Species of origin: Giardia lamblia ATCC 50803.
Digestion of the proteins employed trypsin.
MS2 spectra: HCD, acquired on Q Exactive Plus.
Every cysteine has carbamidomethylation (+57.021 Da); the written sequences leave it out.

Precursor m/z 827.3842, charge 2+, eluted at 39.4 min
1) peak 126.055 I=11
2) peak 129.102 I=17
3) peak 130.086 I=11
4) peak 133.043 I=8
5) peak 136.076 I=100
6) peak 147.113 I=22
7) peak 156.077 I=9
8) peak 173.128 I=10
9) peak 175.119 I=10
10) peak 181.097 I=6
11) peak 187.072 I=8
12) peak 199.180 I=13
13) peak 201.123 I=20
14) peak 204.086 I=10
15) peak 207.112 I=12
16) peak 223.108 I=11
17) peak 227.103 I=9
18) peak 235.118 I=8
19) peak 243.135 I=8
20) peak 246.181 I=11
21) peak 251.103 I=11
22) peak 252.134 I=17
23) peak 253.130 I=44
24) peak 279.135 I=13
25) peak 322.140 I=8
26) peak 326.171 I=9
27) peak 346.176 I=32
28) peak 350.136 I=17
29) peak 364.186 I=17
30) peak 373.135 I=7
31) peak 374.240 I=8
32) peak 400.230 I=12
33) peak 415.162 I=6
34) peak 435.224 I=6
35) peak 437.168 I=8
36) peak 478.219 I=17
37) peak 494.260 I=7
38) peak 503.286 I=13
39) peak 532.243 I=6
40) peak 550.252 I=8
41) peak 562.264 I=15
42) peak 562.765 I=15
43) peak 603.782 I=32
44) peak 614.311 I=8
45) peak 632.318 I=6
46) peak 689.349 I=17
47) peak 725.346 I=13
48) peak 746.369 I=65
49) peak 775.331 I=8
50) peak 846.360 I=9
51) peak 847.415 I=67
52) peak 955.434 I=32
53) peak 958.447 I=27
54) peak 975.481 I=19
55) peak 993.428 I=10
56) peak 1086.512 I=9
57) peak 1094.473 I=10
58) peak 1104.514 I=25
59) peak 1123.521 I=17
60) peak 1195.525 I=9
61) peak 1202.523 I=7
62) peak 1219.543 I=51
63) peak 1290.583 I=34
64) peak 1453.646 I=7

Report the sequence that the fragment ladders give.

The precursor ion at m/z 827.3842 carries charge 2+, so its neutral mass is 1652.754 Da.

y series, C-terminal residue first, counted from water plus a proton (19.018):
y1 147.113: +128.095 = K
y2 246.181: +99.068 = V
y3 374.240: +128.059 = Q
y4 503.286: +129.046 = E
y5 632.318: +129.032 = E
y6 689.349: +57.031 = G
y7 746.369: +57.020 = G
y8 847.415: +101.046 = T
y9 975.481: +128.066 = Q
y10 1104.514: +129.033 = E
y11 1219.543: +115.029 = D
y12 1290.583: +71.040 = A
y13 1453.646: +163.063 = Y
Spacing between the final y ion and MH+: 200.12 = a gap (could be L/I + S, or T + V, in either order)

Beginning at a proton (1.007), read the b ions from the N-terminus:
b2 201.123: +200.116 = a gap (could be L/I + S, or T + V, in either order)
b3 364.186: +163.063 = Y
b4 435.224: +71.038 = A
b5 550.252: +115.028 = D

That gives [200.116 Da]YADEQTGGEEQVK; these steps do not settle the rest.

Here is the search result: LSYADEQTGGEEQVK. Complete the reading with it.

200.116 = LS (calculated 200.116)
The whole peptide comes to 1652.753 Da, against 1652.754 measured.

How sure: confident
Assignments: 136.076 [imm. Y], 847.415 [y8], 746.369 [y7], 1219.543 [y11], 1290.583 [y12], 346.176 [b3-H2O], 958.447 [y9-NH3], 1104.514 [y10], 147.113 [y1], 201.123 [b2], 975.481 [y9], 350.136 [YAD internal], 129.102 [y1-H2O], 689.349 [y6], 364.186 [b3], 503.286 [y4], 251.103 [SY internal], 223.108 [SY-CO internal], 246.181 [y2], 130.086 [y1-NH3], 173.128 [a2], 1086.512 [y10-H2O], 374.240 [y3], 614.311 [y5-H2O], 437.168 [SYAD internal], 322.140 [SYA internal], 550.252 [b5], 187.072 [AD internal], 1202.523 [y11-NH3], 1453.646 [y13], 373.135 [DEQ internal], 532.243 [b5-H2O], 632.318 [y5], 435.224 [b4]